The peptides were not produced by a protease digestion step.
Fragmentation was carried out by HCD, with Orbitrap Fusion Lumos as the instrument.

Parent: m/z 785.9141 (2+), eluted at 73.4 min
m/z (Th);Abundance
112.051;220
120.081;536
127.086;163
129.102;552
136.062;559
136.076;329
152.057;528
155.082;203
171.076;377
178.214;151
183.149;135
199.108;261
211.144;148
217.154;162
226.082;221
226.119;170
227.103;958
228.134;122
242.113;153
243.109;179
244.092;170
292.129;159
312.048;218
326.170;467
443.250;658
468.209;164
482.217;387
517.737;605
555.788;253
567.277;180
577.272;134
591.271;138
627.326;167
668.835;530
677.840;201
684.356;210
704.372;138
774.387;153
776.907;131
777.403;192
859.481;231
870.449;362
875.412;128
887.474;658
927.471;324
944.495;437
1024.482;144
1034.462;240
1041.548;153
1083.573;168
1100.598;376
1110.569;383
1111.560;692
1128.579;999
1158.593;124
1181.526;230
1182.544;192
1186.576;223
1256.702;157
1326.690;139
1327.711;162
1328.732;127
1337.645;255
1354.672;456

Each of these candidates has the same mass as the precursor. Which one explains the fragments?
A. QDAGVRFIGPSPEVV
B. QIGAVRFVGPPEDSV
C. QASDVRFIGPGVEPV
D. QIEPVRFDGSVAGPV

Pick A, QDAGVRFIGPSPEVV.

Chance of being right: 0.99
Marked peaks: 120.081 [F immonium] | 127.086 [internal GP-CO] | 155.082 [internal GP] | 199.108 [internal PE-CO] | 217.154 [y2+] | 226.082 [b2-H2O+] | 227.103 [internal PE] | 228.134 [internal AGV] | 242.113 [internal GPS] | 244.092 [b2+] | 326.170 [internal PEV] | 443.250 [y4+] | 555.788 [b11-H2O++] | 627.326 [b6+] | 668.835 [b13-H2O++] | 677.840 [b13++] | 684.356 [y7+] | 774.387 [b7+] | 776.907 [parent-H2O++] | 777.403 [parent-NH3++] | 859.481 [a8+] | 870.449 [b8-NH3+] | 887.474 [b8+] | 927.471 [b9-NH3+] | 944.495 [b9+] | 1041.548 [b10+] | 1083.573 [y10-NH3+] | 1110.569 [b11-H2O+] | 1111.560 [b11-NH3+] | 1128.579 [b11+] | 1256.702 [y12+] | 1337.645 [b13-NH3+] | 1354.672 [b13+]